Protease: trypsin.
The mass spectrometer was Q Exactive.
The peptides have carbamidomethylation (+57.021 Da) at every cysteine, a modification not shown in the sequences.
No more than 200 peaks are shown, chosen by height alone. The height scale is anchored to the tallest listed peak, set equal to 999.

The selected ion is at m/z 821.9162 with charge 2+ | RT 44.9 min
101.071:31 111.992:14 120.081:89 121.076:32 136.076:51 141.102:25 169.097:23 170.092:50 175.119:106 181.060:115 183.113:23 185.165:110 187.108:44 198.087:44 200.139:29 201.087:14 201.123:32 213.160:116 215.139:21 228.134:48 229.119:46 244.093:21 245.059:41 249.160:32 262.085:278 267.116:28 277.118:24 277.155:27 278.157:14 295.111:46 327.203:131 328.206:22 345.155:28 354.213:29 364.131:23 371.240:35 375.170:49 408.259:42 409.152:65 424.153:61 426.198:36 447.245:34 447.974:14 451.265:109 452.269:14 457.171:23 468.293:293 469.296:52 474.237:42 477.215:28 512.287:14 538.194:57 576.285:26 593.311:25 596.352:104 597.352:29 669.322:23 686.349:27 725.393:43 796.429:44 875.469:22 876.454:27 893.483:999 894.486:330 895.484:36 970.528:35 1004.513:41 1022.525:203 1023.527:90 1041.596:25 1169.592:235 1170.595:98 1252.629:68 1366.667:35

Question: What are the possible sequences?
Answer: VLNM[+15.9949]FEPAEQPPVR (confidence 0.99)

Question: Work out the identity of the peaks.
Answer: 101.071 = Imm-Q, 120.081 = Imm-F, 141.102 = internal-PA-CO, 169.097 = internal-PA, 175.119 = y1, 185.165 = a2, 200.139 = internal-LN-CO, 201.087 = internal-AE, 213.160 = b2, 228.134 = internal-LN, 262.085 = internal-NM[+15.9949], 267.116 = internal-M[+15.9949]F-CO, 277.118 = internal-FE, 295.111 = internal-M[+15.9949]F, 327.203 = b3, 328.206 = b3 M+1, 354.213 = y3-NH3, 371.240 = y3, 375.170 = internal-LNM[+15.9949], 409.152 = internal-NM[+15.9949]F, 424.153 = internal-M[+15.9949]FE, 426.198 = internal-PAEQ, 447.245 = y8(2+), 451.265 = y4-NH3, 452.269 = y4-NH3 M+1, 468.293 = y4, 469.296 = y4 M+1, 474.237 = b4, 538.194 = internal-NM[+15.9949]FE, 596.352 = y5, 597.352 = y5 M+1, 686.349 = b6-CH4SO, 725.393 = y6, 796.429 = y7, 875.469 = y8-H2O, 876.454 = y8-NH3, 893.483 = y8, 894.486 = y8 M+1, 895.484 = y8 M+2, 1004.513 = y9-H2O, 1022.525 = y9, 1023.527 = y9 M+1, 1169.592 = y10, 1170.595 = y10 M+1, 1252.629 = y11-CH4SO, 1366.667 = y12-CH4SO

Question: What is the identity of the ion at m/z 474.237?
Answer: At m/z 474.237 the ion is b4, which denotes the first 4 residues (VLNM), charge 1+.

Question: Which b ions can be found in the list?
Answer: b2, b3 and b4.

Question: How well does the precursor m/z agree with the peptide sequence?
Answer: Error in ppm: -0.4 (calculated m/z 821.9165).